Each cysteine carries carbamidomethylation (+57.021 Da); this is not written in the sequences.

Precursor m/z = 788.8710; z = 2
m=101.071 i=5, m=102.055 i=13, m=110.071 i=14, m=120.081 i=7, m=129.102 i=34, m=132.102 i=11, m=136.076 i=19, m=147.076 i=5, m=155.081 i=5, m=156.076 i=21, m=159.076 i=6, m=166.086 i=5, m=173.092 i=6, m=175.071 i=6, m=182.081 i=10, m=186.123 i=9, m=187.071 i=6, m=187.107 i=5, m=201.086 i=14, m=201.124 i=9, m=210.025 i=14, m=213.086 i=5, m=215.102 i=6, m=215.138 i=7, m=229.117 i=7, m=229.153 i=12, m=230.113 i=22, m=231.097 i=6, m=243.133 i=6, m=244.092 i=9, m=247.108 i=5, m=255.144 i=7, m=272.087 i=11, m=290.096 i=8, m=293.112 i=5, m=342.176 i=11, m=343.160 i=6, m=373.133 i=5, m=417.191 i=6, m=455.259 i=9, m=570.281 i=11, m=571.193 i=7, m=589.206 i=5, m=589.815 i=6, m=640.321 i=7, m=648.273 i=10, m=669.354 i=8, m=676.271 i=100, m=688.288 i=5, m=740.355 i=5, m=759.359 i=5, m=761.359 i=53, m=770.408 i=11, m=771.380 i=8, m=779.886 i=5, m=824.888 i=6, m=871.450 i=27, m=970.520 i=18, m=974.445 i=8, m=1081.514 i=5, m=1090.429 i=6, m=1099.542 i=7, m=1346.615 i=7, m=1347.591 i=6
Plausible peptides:
- SSDSTEVTTVDLSVH (prob. 99%)
Monoisotopic mass: 1575.7264 Da
Matched intensity: 26%
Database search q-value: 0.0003
Species: Homo sapiens
Peak identities:
156.076,y1+
255.144,y2+
342.176,y3+
455.259,y4+
570.281,y5+
669.354,y6+
770.408,y7+
871.450,y8+
970.520,y9+
175.071,b2+
290.096,b3+
272.087,b3-H2O+
589.206,b6-H2O+
147.076,a2+
102.055,immonium E
110.071,immonium H

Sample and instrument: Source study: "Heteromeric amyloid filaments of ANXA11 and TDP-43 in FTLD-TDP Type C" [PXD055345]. Biological source: Homo sapiens. Conditions of this sample: material: prefrontal cortex, sarkosyl-insoluble filament extract; clinical group: FTLD-TDP type C; extract: sarkosyl-insoluble, chymotrypsin digest; fraction: 1. The peptides come from proteins digested with chymotrypsin. Instrument and fragmentation method: Q Exactive Plus, HCD.